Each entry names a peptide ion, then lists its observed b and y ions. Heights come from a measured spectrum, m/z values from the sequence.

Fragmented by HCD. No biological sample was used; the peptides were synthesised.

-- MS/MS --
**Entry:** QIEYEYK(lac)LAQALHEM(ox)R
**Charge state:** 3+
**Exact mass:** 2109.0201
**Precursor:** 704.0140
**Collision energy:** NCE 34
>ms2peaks
175.119/67 [y_1]
242.150/40 [b_2]
294.632/14 [y_4(2+)]
322.154/36 [y_2]
371.193/30 [b_3]
386.692/13 [y_6(2+)]
450.721/8 [y_7(2+)]
451.197/30 [y_3]
486.240/32 [y_8(2+)]
542.782/41 [y_9(2+)]
588.256/89 [y_4]
642.840/33 [y_10(2+)]
701.340/49 [y_5]
724.372/42 [y_11(2+)]
772.377/74 [y_6]
788.893/26 [y_12(2+)]
826.362/46 [b_6]
870.425/27 [y_13(2+)]
900.436/61 [y_7]
934.946/16 [y_14(2+)]
971.473/100 [y_8]
1084.557/74 [y_9]
1284.673/12 [y_10]
1447.736/7 [y_11]

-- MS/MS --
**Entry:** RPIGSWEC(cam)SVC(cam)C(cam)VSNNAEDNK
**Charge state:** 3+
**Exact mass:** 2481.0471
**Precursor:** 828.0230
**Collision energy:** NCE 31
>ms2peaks
147.113/13 [y_1]
254.161/1 [b_2]
261.156/9 [y_2]
349.193/2 [b_6(2+)]
367.245/7 [b_3]
376.183/17 [y_3]
413.714/14 [b_7(2+)]
446.194/4 [y_8(2+)]
493.729/7 [b_8(2+)]
495.728/2 [y_9(2+)]
505.225/16 [y_4]
511.299/6 [b_5]
537.245/4 [b_9(2+)]
575.743/8 [y_10(2+)]
576.262/12 [y_5]
586.779/6 [b_10(2+)]
666.795/6 [b_11(2+)]
690.305/19 [y_6]
697.378/14 [b_6]
796.344/1 [b_13(2+)]
804.348/20 [y_7]
826.421/21 [b_7]
839.860/2 [b_14(2+)]
891.380/45 [y_8]
896.882/2 [b_15(2+)]
986.451/8 [b_8]
990.449/19 [y_9]
1073.483/26 [b_9]
1150.479/24 [y_10]
1172.552/100 [b_10]
1310.510/24 [y_11]
1332.582/1 [b_11]
1409.578/2 [y_12]
1492.613/2 [b_12]
1656.641/1 [y_14]
1678.714/1 [b_14]

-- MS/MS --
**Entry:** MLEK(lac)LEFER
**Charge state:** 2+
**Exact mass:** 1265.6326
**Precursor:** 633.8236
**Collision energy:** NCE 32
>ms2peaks
175.119/89 [y_1]
245.132/81 [b_2]
304.162/6 [y_2]
347.182/4 [y_5(2+)]
374.174/17 [b_3]
447.240/7 [y_6(2+)]
451.230/40 [y_3]
511.761/8 [y_7(2+)]
568.303/14 [y_8(2+)]
574.291/5 [b_4]
580.273/46 [y_4]
687.375/2 [b_5]
693.357/93 [y_5]
893.473/61 [y_6]
963.486/1 [b_7]
1022.515/100 [y_7]
1135.599/17 [y_8]

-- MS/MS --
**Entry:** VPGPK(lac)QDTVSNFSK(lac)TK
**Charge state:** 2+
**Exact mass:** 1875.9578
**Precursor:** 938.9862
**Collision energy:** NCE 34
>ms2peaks
147.113/28 [y_1]
197.128/23 [b_2]
248.160/28 [y_2]
254.150/8 [b_3]
448.277/15 [y_3]
535.309/21 [y_4]
682.377/13 [y_5]
794.404/8 [b_7]
796.420/9 [y_6]
812.415/24 [y_13(2+)]
840.926/8 [y_14(2+)]
883.452/42 [y_7]
889.452/100 [y_15(2+)]
895.452/17 [b_8]
1083.568/17 [y_9]
1198.595/40 [y_10]
1326.654/18 [y_11]
1429.696/10 [b_13]
1680.844/17 [y_14]

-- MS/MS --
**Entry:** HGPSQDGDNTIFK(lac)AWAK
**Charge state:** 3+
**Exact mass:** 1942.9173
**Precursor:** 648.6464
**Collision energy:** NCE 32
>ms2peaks
147.113/39 [y_1]
159.094/13 [W immonium]
218.150/53 [y_2]
404.229/25 [y_3]
411.729/6 [y_6(2+)]
475.266/30 [y_4]
505.202/33 [b_10(2+)]
507.231/17 [b_5]
561.744/2 [b_11(2+)]
575.816/4 [y_9(2+)]
622.258/6 [b_6]
675.382/20 [y_5]
679.279/4 [b_7]
735.336/2 [b_13(2+)]
794.306/26 [b_8]
822.451/100 [y_6]
908.349/24 [b_9]
935.535/18 [y_7]
1009.397/20 [b_10]
1036.583/1 [y_8]
1122.481/2 [b_11]
1150.625/8 [y_9]
1265.652/1 [y_10]

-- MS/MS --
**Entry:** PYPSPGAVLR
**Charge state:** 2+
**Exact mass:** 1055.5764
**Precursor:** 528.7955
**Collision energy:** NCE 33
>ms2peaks
175.119/5 [y_1]
261.123/13 [b_2]
288.203/1 [y_2]
306.695/23 [y_6(2+)]
350.211/3 [y_7(2+)]
358.176/1 [b_3]
387.271/1 [y_3]
398.737/7 [y_8(2+)]
445.208/1 [b_4]
458.309/1 [y_4]
480.269/2 [y_9(2+)]
515.330/5 [y_5]
612.383/35 [y_6]
699.415/13 [y_7]
796.468/100 [y_8]
959.531/5 [y_9]

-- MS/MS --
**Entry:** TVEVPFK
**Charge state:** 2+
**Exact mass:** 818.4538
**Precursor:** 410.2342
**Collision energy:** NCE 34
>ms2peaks
147.113/29 [y_1]
201.123/23 [b_2]
294.181/26 [y_2]
330.166/4 [b_3]
391.234/100 [y_3]
490.302/10 [y_4]
619.345/12 [y_5]
718.413/3 [y_6]

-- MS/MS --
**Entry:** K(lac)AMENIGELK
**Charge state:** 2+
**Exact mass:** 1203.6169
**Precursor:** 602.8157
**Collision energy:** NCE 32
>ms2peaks
147.113/35 [y_1]
260.197/44 [y_2]
272.160/73 [b_2]
389.239/6 [y_3]
403.201/31 [b_3]
408.700/2 [b_7(2+)]
446.261/33 [y_4]
467.239/1 [y_8(2+)]
502.758/1 [y_9(2+)]
532.244/8 [b_4]
559.345/26 [y_5]
646.286/14 [b_5]
673.388/33 [y_6]
759.371/10 [b_6]
802.430/37 [y_7]
816.392/4 [b_7]
933.471/100 [y_8]
945.435/2 [b_8]
1004.508/52 [y_9]

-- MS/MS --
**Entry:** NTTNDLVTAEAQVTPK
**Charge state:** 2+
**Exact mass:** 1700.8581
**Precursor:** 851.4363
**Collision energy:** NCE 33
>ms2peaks
147.113/33 [y_1]
216.098/26 [b_2]
244.166/100 [y_2]
345.213/19 [y_3]
546.215/10 [b_5]
572.340/4 [y_5]
643.377/8 [y_6]
659.299/6 [b_6]
772.420/10 [y_7]
843.457/12 [y_8]
944.505/63 [y_9]
1043.573/34 [y_10]
1156.657/13 [y_11]
1271.684/8 [y_12]
1385.727/13 [y_13]

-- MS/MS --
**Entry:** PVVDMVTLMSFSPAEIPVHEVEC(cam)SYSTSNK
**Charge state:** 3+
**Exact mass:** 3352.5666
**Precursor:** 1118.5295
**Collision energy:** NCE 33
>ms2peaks
147.113/6 [y_1]
197.128/79 [b_2]
225.121/2 [y_4(2+)]
261.156/11 [y_2]
296.197/38 [b_3]
348.188/16 [y_3]
411.224/100 [b_4]
449.235/12 [y_4]
536.267/17 [y_5]
542.264/53 [b_5]
641.333/23 [b_6]
699.331/6 [y_6]
720.807/7 [y_12(2+)]
742.380/11 [b_7]
786.363/7 [y_7]
818.867/10 [y_14(2+)]
855.464/5 [b_8]
875.409/4 [y_15(2+)]
946.393/10 [y_8]
975.449/1 [y_17(2+)]
986.505/8 [b_9]
1023.975/5 [y_18(2+)]
1075.436/13 [y_9]
1174.505/11 [y_10]
1184.542/3 [y_21(2+)]
1303.547/9 [y_11]
1440.606/10 [y_12]
1539.674/2 [y_13]
1636.727/35 [y_14]
1749.811/3 [y_15]

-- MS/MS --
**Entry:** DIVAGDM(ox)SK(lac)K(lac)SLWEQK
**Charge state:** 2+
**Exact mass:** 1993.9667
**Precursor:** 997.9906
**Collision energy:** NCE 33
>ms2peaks
147.113/28 [y_1]
229.118/100 [b_2]
275.171/24 [y_2]
328.187/34 [b_3]
399.224/4 [b_4]
404.214/19 [y_3]
571.272/4 [b_6]
590.293/43 [y_4]
703.377/11 [y_5]
790.409/39 [y_6]
805.340/3 [b_8]
990.525/19 [y_7]
1190.642/8 [y_8]
1277.674/11 [y_9]

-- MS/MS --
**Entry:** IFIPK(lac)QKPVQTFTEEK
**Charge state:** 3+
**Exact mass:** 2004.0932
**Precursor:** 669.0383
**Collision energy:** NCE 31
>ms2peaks
147.113/12 [y_1]
261.160/100 [b_2]
276.155/15 [y_2]
327.161/1 [y_5(2+)]
374.244/4 [b_3]
400.239/1 [b_6(2+)]
405.198/6 [y_3]
506.246/6 [y_4]
539.774/1 [y_9(2+)]
603.822/2 [y_10(2+)]
626.377/1 [b_10(2+)]
653.314/3 [y_5]
667.851/1 [y_11(2+)]
754.362/7 [y_6]
767.909/11 [y_12(2+)]
816.436/86 [y_13(2+)]
865.480/1 [b_14(2+)]
872.978/18 [y_14(2+)]
882.420/5 [y_7]
981.489/1 [y_8]
1078.542/36 [y_9]
1123.687/1 [b_9]
1206.636/4 [y_10]
1334.695/2 [y_11]
1534.811/1 [y_12]
1631.864/1 [y_13]

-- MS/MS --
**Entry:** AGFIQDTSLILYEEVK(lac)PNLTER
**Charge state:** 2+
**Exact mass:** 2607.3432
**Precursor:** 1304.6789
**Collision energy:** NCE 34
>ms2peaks
175.119/29 [y_1]
276.134/35 [b_3]
389.218/10 [b_4]
405.209/7 [y_3]
518.293/10 [y_4]
729.389/100 [y_6]
733.352/9 [b_7]
820.384/8 [b_8]
929.505/37 [y_7]
1028.573/22 [y_8]
1157.616/22 [y_9]
1286.659/27 [y_10]
1449.722/55 [y_11]
1451.742/10 [b_13]
1562.806/48 [y_12]
1675.890/31 [y_13]
1876.006/11 [y_15]

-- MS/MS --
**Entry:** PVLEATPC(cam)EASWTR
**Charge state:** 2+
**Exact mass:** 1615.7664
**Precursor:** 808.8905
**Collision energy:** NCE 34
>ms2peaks
175.119/23 [y_1]
197.128/56 [b_2]
310.213/23 [b_3]
439.255/14 [b_4]
503.724/8 [y_8(2+)]
510.292/3 [b_5]
549.278/4 [y_4]
611.340/4 [b_6]
620.315/10 [y_5]
749.358/6 [y_6]
909.388/7 [y_7]
1006.441/100 [y_8]
1107.489/29 [y_9]
1178.526/38 [y_10]
1307.568/33 [y_11]
1420.653/37 [y_12]
1519.721/5 [y_13]